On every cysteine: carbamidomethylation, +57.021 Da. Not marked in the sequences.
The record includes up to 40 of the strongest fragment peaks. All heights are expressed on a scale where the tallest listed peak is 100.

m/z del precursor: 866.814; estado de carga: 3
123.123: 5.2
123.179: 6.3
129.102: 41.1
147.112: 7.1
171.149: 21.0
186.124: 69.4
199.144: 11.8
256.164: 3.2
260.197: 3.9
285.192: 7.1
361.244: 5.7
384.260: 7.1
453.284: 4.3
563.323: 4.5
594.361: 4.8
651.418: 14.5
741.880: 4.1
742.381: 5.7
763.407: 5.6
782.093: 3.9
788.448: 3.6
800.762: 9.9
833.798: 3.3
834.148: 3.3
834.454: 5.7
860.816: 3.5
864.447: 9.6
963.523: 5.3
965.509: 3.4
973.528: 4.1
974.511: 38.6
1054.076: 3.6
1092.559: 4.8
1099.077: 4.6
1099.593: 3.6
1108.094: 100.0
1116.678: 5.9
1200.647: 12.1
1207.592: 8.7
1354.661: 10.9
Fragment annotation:
mz,ion
147.112,y1+
260.197,y2+
361.244,y3+
563.323,y5+
763.407,y7+
864.447,y8+
963.523,y9+
1092.559,y10+
1207.592,y11+
1354.661,y12+
741.880,y13++
974.511,y18++
1108.094,y21++
1200.647,y23++
800.762,y23+++
199.144,b2+
256.164,b3+
384.260,b4+
651.418,b7+
1116.678,b12+
1054.076,b21++
129.102,y1-H2O+
965.509,y18-H2O++
1099.077,y21-H2O++
171.149,a2+
860.816,parent-H2O+++
186.124,internal GK
285.192,internal VGK
594.361,internal PTGPIK
742.381,y13++ M+1
Top candidate: VVGKPGIPTGPIKFDEVTAEAMTLK, probability 99%
Formula: C118H196N28O35S; Backbone bonds with an ion: 16 of 24; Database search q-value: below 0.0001; Protein's organism: Mus musculus; Stretches of unproven order: P5-I7, P8-I12, A19-E20

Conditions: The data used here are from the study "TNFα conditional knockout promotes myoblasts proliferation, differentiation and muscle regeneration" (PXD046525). Organism of origin: Mus musculus. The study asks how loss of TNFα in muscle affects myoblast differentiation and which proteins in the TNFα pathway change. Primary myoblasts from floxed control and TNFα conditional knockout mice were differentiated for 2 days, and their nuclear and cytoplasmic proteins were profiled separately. The sample: material: primary myoblasts; genotype: floxed control (Tnf flox); time: 2 days differentiation; extract: nuclear protein fraction. Protease: trypsin. Instrument: Orbitrap Exploris 480, HCD.